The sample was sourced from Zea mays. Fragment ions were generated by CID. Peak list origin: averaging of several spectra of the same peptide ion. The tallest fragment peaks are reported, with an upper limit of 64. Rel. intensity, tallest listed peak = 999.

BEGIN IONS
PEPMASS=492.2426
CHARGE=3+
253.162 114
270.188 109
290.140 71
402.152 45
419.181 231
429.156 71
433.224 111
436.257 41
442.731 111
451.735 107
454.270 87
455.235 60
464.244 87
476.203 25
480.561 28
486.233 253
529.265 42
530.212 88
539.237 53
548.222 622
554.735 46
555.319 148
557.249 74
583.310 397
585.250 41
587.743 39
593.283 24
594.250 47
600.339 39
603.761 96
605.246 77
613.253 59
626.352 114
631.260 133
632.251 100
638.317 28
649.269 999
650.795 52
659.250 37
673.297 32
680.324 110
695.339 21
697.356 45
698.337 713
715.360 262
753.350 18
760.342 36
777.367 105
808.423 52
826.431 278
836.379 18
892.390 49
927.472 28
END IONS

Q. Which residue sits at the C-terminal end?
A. Arginine (R)

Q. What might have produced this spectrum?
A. LRPSEDKTEEDR
Confidence in the match: 99%
Alternatives: nothing close

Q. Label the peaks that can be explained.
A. 290.14 (y2), 419.18 (y3), 548.22 (y4), 649.27 (y5), 777.37 (y6), 892.39 (y7), 554.74 (y9++), 270.19 (b2), 454.27 (b4), 583.31 (b5), 698.34 (b6), 826.43 (b7), 927.47 (b8), 464.24 (b8++), 593.28 (b10++), 650.80 (b11++), 402.15 (y3-NH3), 530.21 (y4-H2O), 631.26 (y5-H2O), 632.25 (y5-NH3), 760.34 (y6-NH3), 594.25 (y10-H2O++), 253.16 (b2-NH3), 436.26 (b4-H2O), 680.32 (b6-H2O), 808.42 (b7-H2O), 455.24 (b8-H2O++), 555.32 (a5), 486.23 (prec-H2O+++), 429.16 (internal-PSED), 557.25 (internal-PSEDK)

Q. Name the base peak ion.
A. m/z 649.269 represents y5, namely the last 5 residues (TEEDR), charge 1+.